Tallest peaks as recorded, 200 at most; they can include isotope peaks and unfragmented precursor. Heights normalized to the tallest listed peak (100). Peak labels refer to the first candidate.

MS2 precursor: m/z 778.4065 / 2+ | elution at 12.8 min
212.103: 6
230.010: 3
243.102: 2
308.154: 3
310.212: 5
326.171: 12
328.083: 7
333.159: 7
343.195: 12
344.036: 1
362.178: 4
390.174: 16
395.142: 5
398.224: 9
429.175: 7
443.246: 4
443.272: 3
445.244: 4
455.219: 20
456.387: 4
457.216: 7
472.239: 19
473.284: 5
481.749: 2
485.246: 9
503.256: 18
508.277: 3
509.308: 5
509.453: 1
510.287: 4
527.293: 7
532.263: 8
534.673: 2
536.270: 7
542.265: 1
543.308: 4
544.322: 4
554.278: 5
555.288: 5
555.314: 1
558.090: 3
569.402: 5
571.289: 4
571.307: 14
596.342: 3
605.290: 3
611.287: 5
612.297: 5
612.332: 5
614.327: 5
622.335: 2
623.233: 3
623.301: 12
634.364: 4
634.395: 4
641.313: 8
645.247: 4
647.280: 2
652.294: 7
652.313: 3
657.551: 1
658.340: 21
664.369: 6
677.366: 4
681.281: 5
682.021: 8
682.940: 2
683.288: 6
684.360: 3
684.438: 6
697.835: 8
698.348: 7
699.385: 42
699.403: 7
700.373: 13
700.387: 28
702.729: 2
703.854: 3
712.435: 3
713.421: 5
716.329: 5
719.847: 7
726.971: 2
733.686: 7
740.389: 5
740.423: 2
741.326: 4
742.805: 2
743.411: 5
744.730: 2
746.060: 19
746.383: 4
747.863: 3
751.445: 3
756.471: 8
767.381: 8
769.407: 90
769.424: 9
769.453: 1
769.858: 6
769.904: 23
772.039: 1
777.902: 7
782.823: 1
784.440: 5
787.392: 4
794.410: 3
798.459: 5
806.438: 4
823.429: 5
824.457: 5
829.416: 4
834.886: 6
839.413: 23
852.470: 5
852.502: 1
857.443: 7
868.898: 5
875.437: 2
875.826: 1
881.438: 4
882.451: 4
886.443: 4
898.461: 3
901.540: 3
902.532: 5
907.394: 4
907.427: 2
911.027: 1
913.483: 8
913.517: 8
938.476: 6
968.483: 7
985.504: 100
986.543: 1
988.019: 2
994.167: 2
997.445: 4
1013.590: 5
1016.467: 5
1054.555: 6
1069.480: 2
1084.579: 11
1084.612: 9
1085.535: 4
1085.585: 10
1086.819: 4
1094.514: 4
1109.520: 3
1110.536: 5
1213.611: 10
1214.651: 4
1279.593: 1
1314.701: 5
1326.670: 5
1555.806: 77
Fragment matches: 390.174 -> y3+, 503.256 -> y4+, 699.385 -> y6+, 898.461 -> y8+, 985.504 -> y9+, 1084.579 -> y10+, 1213.611 -> y11+, 343.195 -> b3+, 472.239 -> b4+, 571.307 -> b5+, 658.340 -> b6+, 857.443 -> b8+, 485.246 -> y4-H2O+, 881.438 -> y8-NH3+, 968.483 -> y9-NH3+, 212.103 -> b2-H2O+, 326.171 -> b3-NH3+, 455.219 -> b4-NH3+, 554.278 -> b5-NH3+, 641.313 -> b6-NH3+, 839.413 -> b8-H2O+, 543.308 -> a5+, 769.407 -> precursor-H2O++, 1555.806 -> precursor+, 310.212 -> internal PVI, 443.246 -> internal TLEV, 700.387 -> y6+ M+1, 1085.585 -> y10+ M+1
Peptide matches:
- QTLEVSQAPVIFSH: high
Modifications: none; Calculated mass: 1554.8042 Da; Intensity explained: 50%; Bonds covered: 7 of 13; From protein: Dipeptidase 3 (Dpep3, Q9DA79); Observed mass: 1554.798 Da; Specificity: one end was not made by the enzyme; Order not shown by the fragments: Q1-L3, Q7-A8, P9-V10, F12-H14

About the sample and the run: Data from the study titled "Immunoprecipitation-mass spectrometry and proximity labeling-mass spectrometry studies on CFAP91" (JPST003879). This one is from Mus musculus. Sample details: method: nanoLC-MS/MS, timsTOF Pro. Protease: trypsin.